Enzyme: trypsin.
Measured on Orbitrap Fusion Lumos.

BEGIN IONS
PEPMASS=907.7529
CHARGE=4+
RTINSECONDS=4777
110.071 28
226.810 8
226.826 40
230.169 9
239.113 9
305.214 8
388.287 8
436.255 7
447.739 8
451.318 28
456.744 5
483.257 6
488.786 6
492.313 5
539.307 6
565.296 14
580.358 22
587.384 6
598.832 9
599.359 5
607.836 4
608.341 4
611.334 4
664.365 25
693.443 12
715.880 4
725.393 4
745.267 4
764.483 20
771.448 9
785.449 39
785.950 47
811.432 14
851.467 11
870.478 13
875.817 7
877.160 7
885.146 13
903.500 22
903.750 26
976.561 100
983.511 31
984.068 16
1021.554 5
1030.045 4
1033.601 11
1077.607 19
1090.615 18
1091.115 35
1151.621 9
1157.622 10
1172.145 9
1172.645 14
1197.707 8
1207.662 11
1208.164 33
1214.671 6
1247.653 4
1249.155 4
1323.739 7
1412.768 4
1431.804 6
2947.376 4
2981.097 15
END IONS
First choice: [+304.2071]-MEVFTAPGK[+304.2071]PTVVVDYAHTPDALEK[+304.2071]
Confidence: 0.99
Molecular formula: C147[13C]21H266N32[15N]6O47S
Calculated mass: 3626.9840 Da
Explained intensity: 68%
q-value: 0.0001
Measured neutral mass: 3626.982 Da
Residues whose order the peaks leave open: T5-A6, P7-K9, P10-D15, P20-D21
Interpreted peaks:
110.071 → Imm-H
239.113 → int(HT)
305.214 → whole tag
436.255 → b1
451.318 → y1
488.786 → y6^2
539.307 → y7^2
565.296 → b2
580.358 → y2
587.384 → int(PGK[+304.2071])
598.832 → y8-18^2
607.836 → y8^2
608.341 → y8^2 13C
611.334 → int(PTVVVD)
664.365 → b3
693.443 → y3
715.880 → y10-18^2
764.483 → y4
785.449 → b9^2
785.950 → b9^2 13C
811.432 → b4
903.500 → parent-17^4
903.750 → parent-17^4 13C
976.561 → y6
983.511 → b6
1030.045 → y16^2
1077.607 → y7
1090.615 → b15^2
1091.115 → b15^2 13C
1172.145 → b16^2
1172.645 → b16^2 13C
1207.662 → b17^2
1214.671 → y8